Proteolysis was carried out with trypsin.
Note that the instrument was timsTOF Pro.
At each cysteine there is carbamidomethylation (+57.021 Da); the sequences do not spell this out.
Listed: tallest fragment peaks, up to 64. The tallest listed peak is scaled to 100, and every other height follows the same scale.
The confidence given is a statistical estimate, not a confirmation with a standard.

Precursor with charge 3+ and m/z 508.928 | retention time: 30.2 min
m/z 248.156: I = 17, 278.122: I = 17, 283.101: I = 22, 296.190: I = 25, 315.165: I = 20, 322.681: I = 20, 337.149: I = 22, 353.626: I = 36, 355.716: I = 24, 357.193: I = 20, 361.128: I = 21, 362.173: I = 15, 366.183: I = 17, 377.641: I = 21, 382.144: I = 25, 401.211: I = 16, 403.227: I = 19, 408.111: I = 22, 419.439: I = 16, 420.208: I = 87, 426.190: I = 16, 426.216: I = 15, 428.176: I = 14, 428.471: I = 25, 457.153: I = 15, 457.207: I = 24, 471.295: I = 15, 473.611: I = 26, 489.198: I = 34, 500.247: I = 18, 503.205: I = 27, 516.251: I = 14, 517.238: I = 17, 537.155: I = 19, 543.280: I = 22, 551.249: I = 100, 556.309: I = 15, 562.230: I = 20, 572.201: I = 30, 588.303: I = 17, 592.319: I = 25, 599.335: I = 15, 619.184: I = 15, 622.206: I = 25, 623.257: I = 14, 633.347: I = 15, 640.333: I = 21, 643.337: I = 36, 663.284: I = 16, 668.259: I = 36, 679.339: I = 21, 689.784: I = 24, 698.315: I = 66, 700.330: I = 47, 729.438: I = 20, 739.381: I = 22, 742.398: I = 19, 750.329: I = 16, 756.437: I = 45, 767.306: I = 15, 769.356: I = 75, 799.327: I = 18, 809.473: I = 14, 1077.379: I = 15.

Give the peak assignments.
y2 = 248.156, y4 = 420.208, y5 = 551.249, y6 = 698.315, y7 = 769.356, b5 = 556.309, b6 = 643.337, b7 = 756.437

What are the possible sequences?
LKENASIAFMGDTK, 0.99

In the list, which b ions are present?
b5, b6 and b7.